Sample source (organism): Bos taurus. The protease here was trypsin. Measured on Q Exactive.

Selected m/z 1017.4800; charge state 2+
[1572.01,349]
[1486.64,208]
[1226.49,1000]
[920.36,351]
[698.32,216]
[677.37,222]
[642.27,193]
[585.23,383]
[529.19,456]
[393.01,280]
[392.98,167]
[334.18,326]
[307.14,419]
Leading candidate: IGYLTFLPSDNDIYDC(+57.02)K [highly likely]
Modifications: carbamidomethylation on C16 | Calculated monoisotopic mass: 2032.9452 Da | Precursor error: +0.1 ppm | Bonds covered: 6 of 16 | Measured neutral mass: 2032.945 Da
What each peak is:
307.14	y2
334.18	b3
529.19	PSDND internal
585.23	y4
642.27	PSDNDI internal
677.37	b6-18
698.32	y5
1226.49	y10
1486.64	y12